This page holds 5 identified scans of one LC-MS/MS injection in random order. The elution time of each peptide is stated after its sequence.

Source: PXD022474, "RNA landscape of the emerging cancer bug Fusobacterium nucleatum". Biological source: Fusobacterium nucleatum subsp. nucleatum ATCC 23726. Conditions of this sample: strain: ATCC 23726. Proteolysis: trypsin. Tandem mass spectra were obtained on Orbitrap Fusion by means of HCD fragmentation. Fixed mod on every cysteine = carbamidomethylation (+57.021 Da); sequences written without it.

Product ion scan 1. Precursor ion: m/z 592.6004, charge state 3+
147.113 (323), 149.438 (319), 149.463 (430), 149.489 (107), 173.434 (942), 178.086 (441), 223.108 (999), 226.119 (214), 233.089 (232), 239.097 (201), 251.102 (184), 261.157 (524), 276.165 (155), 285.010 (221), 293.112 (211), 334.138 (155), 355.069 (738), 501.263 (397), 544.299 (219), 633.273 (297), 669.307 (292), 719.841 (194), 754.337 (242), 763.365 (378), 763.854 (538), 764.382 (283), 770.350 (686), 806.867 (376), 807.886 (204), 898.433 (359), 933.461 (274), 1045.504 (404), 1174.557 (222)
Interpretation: YSSTYEFKHNEENK, 99%
Explained peaks: y1 147.113, y2 261.157, y5 633.273, y6 770.350, y7 898.433, y8 1045.504, y9 1174.557, y10++ 669.307, y11++ 719.841, y12++ 763.365, y13++ 806.867, b2 251.102, y12-H2O++ 754.337, b2-H2O 233.089, a2 223.108, int(YE) 293.112
Elution time: 18.4 minutes

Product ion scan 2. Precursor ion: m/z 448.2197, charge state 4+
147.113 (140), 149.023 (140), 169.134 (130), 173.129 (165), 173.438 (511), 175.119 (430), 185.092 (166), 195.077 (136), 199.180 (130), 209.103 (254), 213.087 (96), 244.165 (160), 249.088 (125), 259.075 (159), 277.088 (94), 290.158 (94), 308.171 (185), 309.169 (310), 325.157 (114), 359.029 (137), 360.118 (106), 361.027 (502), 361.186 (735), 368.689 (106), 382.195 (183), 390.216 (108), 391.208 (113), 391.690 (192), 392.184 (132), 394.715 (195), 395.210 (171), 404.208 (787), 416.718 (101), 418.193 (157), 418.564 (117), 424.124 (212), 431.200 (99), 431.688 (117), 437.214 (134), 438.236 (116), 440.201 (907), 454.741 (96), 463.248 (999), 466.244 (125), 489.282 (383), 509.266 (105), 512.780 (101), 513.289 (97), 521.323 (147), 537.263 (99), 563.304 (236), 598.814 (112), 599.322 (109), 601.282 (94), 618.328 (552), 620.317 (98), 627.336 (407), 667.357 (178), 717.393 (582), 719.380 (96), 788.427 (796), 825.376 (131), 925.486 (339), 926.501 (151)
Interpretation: M(+15.99)EM(+15.99)LGATVHAVEKGER, 99%
Explained peaks: y1 175.119, y3 361.186, y4 489.282, y5 618.328, y6 717.393, y7 788.427, y7++ 394.715, y8 925.486, y8++ 463.248, y8+++ 309.169, y9++ 512.780, y10++ 563.304, y11++ 598.814, y12++ 627.336, y12+++ 418.564, b2 277.088, b3 424.124, y5-NH3 601.282, y8-NH3++ 454.741, b2-CH4SO 213.087, b2-H2O 259.075, a2 249.088, int(HA) 209.103, int(VHA) 308.171, int(HAVE) 437.214
Elution time: 21.1 minutes

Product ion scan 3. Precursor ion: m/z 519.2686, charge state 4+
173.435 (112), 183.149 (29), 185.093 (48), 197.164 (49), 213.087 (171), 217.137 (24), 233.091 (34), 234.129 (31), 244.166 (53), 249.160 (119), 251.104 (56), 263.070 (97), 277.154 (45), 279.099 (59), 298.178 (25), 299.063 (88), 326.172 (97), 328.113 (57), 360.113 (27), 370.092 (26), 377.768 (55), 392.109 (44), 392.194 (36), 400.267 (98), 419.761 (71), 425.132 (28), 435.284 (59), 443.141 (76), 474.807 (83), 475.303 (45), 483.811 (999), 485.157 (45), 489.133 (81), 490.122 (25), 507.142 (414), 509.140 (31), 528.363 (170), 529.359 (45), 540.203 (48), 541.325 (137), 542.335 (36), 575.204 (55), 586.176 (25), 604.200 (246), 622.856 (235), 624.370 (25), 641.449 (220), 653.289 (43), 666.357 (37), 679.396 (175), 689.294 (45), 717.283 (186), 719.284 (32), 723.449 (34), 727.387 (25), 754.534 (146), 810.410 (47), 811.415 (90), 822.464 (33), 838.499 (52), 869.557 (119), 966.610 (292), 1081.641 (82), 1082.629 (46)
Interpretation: M(+15.99)DEDPLLYDPDIIKRPK, 99%
Explained peaks: y2 244.166, y3 400.267, y4 528.363, y5 641.449, y6 754.534, y6++ 377.768, y7 869.557, y7++ 435.284, y8 966.610, y8++ 483.811, y9 1081.641, y9++ 541.325, y10++ 622.856, y11++ 679.396, b2 263.070, b3 392.109, b4 507.142, b5 604.200, b6 717.283, y8-H2O++ 474.807, y8-NH3++ 475.303, b3-CH4SO 328.113, b4-CH4SO 443.141, b4-H2O 489.133, b5-H2O 586.176, int(DP-CO) 185.093, int(DP) 213.087, int(LY-CO) 249.160, int(YD-CO) 251.104, int(LY) 277.154, int(YD) 279.099, int(DPL) 326.172
Elution time: 28.1 minutes

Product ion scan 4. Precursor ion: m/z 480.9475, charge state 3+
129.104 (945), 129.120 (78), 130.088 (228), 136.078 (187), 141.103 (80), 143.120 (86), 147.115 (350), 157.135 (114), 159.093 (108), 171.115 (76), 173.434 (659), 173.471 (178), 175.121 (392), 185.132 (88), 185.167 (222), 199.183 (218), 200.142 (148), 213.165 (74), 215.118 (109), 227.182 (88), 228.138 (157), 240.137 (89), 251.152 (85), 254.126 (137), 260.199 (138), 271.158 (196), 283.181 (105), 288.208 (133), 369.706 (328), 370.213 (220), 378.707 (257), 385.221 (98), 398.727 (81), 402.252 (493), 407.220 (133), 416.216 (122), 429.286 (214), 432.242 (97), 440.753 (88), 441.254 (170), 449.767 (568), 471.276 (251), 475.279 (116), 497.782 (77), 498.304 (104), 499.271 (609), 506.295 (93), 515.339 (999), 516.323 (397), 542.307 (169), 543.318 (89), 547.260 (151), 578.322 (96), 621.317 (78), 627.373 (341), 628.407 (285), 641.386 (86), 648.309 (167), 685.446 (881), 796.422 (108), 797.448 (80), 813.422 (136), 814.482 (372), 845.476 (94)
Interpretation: NRVEKEGILNIR, 99%
Explained peaks: y1 175.121, y2 288.208, y3 402.252, y4 515.339, y5 628.407, y6 685.446, y7 814.482, b2 271.158, b2++ 136.078, b3 370.213, b4 499.271, b5 627.373, b6++ 378.707, b7 813.422, b7++ 407.220, y3-NH3 385.221, y4-NH3 498.304, y7-NH3 797.448, b2-NH3 254.126, b6-H2O++ 369.706, p-NH3+++ 475.279
Elution time: 22.8 minutes

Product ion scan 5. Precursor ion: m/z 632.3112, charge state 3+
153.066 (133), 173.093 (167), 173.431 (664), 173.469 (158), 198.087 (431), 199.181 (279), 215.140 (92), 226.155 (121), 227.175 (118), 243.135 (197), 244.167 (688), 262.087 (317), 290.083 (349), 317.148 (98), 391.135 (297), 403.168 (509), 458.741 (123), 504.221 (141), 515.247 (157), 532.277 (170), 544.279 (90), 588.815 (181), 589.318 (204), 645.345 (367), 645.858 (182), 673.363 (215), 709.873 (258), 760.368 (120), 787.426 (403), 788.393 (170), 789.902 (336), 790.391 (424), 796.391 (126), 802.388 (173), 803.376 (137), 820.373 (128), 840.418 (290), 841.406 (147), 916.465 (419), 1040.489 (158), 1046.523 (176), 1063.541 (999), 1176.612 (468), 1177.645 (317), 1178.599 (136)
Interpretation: GSATCELIFENCRIPK, 99%
Explained peaks: y2 244.167, y6 787.426, y7 916.465, y7++ 458.741, y8 1063.541, y8++ 532.277, y9 1176.612, y9++ 588.815, y10++ 645.345, y11++ 709.873, y12++ 789.902, y13++ 840.418, b4 317.148, y2-H2O 226.155, y8-NH3 1046.523, b3-H2O 198.087, int(AT) 173.093, int(LI-CO) 199.181, int(EL-CO) 215.140, int(LI) 227.175, int(EL) 243.135, int(TC) 262.087, int(CE) 290.083, int(CEL) 403.168, y9++ M+1 589.318
Elution time: 28.0 minutes